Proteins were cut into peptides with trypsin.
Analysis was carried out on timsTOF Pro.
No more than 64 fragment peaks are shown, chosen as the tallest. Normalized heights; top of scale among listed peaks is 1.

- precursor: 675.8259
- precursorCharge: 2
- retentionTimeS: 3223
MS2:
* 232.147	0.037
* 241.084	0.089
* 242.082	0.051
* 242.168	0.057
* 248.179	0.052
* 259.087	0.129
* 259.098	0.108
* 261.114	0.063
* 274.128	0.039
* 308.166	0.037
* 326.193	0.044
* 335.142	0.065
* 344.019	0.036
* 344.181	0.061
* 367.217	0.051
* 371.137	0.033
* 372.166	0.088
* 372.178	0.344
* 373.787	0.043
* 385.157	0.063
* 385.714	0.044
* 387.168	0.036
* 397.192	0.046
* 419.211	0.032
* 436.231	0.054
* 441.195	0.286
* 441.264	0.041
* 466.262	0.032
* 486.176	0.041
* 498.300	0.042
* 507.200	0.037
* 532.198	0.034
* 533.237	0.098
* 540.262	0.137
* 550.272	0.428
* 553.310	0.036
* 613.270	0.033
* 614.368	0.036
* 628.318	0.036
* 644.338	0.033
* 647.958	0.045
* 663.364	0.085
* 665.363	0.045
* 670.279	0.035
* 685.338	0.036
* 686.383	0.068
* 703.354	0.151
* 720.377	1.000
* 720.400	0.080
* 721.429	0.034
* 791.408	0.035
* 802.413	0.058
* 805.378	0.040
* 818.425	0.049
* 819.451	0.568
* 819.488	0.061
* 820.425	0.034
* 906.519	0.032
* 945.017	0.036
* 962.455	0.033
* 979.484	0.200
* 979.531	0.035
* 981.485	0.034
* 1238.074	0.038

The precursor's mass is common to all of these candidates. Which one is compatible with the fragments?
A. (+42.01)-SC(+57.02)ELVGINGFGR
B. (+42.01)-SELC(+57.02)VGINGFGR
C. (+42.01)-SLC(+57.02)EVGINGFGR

Selected: B, (+42.01)-SELC(+57.02)VGINGFGR. Looking at matched b and y ions, we get 6 for A, 8 for B and 6 for C.

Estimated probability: 99%
What each peak is: {"y7": 720.38, "y8": 819.45, "y5": 550.27, "b3": 372.18, "y9": 979.48, "y7-NH3": 703.35, "y5-NH3": 533.24, "b2-H2O": 241.08, "y6": 663.36, "a3": 344.18, "y8-NH3": 802.41, "y4": 436.23, "b6-H2O": 670.28, "b4": 532.20, "y9-NH3": 962.46, "b5-H2O": 613.27, "y4-NH3": 419.21}